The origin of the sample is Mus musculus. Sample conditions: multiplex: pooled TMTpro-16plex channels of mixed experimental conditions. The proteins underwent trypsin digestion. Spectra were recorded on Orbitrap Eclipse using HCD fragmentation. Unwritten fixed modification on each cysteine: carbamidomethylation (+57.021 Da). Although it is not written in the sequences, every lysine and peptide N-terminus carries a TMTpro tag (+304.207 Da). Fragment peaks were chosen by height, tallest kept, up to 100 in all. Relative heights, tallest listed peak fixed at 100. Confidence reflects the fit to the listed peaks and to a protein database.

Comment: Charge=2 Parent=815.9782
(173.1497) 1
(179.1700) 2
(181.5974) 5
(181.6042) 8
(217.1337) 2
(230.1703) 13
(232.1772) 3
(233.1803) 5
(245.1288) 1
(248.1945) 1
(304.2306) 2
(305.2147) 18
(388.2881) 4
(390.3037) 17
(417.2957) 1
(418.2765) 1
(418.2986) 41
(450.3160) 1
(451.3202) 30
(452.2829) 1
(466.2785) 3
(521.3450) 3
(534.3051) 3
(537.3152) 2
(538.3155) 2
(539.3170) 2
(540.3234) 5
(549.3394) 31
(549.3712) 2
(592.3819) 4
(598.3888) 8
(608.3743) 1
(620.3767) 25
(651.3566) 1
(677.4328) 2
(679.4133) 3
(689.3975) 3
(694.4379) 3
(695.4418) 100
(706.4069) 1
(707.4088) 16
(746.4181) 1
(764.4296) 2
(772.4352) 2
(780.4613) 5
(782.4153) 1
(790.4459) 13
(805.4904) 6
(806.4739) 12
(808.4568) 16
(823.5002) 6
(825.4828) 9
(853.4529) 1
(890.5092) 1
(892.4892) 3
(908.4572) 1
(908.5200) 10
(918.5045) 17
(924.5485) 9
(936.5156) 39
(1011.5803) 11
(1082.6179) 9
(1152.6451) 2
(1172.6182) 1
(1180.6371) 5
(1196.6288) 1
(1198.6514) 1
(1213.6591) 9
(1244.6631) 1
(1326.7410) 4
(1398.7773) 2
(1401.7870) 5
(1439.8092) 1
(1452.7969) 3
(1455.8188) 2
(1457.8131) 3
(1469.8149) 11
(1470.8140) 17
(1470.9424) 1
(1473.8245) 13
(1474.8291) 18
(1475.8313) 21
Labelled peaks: y1 (451.3202), y2 (598.3888), y3 (695.4418), y4 (823.5002), y5 (924.5485), y6 (1011.5803), y7 (1082.6179), y8 (1213.6591), b1 (418.2986), b2 (549.3394), b3 (620.3767), b4 (707.4088), b5 (808.4568), b6 (936.5156), b8 (1180.6371), y3-H2O (677.4328), y4-H2O (805.4904), y4-NH3 (806.4739), y8-NH3 (1196.6288), b4-H2O (689.3975), b5-H2O (790.4459), b6-H2O (918.5045), a1 (390.3037), a2 (521.3450), a3 (592.3819), a4 (679.4133), a5 (780.4613), a6 (908.5200), a8 (1152.6451), internal-PF-CO (217.1337), internal-PF (245.1288), cleaved tag (305.2147)
Assignment: LMASTQPFK, 99%
Modified residues: only the fixed ones | Precursor mass error: +0.6 ppm | Matched intensity: 70% | Bond coverage: 8 of 8 | Taxon: Mus musculus | Observed mass: 1629.942 Da | Order taken from the database: none